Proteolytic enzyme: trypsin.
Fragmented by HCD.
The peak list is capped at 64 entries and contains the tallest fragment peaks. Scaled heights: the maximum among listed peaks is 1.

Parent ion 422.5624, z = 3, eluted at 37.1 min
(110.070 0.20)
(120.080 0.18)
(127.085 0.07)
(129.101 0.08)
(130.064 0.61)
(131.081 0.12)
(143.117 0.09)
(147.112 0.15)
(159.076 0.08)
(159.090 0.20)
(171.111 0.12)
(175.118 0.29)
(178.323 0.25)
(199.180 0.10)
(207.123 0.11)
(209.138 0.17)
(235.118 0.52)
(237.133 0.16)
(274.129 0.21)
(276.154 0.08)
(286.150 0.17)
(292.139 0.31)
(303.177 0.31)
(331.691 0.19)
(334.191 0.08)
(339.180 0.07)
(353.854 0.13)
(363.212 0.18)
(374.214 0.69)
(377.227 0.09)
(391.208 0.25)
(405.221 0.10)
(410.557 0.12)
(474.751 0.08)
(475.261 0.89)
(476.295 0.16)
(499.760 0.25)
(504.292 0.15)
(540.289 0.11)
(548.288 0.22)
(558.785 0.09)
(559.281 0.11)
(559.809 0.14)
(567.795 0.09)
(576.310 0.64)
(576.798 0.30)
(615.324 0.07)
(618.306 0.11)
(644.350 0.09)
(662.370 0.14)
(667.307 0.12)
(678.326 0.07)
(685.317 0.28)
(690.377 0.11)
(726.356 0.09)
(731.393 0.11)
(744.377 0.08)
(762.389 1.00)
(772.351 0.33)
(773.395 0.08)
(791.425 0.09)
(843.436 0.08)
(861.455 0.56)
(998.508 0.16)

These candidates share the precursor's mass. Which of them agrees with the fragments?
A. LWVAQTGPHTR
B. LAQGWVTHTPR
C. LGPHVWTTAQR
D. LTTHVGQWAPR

C, LGPHVWTTAQR. Counting the matched b and y ions gives 2 for A, 2 for B, 16 for C and 2 for D.

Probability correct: 0.99
Assignments: 762.389 y6, 475.261 y4, 374.214 y3, 576.310 y5, 861.455 y7, 235.118 int. PH, 292.139 int. GPH, 303.177 y2, 576.798 y10^2+, 175.118 y1, 391.208 int. GPHV, 499.760 y8^2+, 548.288 y9^2+, 110.070 immonium H, 159.090 immonium W, 286.150 y2-NH3, 209.138 int. HV-CO, 237.133 int. HV, 998.508 y8, 476.295 a5, 504.292 b5, 171.111 b2, 559.281 y5-NH3, 207.123 int. PH-CO, 690.377 b6, 405.221 b4, 143.117 a2, 377.227 a4, 567.795 y10-H2O^2+, 791.425 b7, 843.436 y7-H2O, 744.377 y6-H2O